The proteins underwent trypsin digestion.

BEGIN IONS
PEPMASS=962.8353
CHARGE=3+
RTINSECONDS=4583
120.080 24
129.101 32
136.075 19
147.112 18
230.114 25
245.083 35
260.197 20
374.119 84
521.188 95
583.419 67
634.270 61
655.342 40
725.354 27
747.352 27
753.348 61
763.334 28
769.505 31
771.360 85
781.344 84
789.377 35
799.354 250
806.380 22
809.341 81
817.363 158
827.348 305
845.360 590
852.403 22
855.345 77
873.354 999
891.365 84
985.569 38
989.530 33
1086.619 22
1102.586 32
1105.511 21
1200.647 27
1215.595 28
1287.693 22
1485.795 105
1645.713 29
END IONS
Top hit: (+42.01)-SDEFIIKPENVSPTSNTSEWPLLLK
Probability correct: 99%
Modified residues: acetylation on the N-terminus
Formula: C131H204N30O43
Intensity explained: 18%
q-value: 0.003
Residues whose order the peaks leave open: S1-E3, K7-N10, V11-S12, P13-T14, S18-E19, P21-L23
Annotated peaks: 147.112 (y(1)), 260.197 (y(2)), 583.419 (y(5)), 769.505 (y(6)), 985.569 (y(8)), 1086.619 (y(9)), 1200.647 (y(10)), 1287.693 (y(11)), 1485.795 (y(13)), 374.119 (b(3)), 521.188 (b(4)), 634.270 (b(5)), 747.352 (b(6)), 1215.595 (b(10)), 129.101 (y(1)-H2O), 120.080 (F immonium)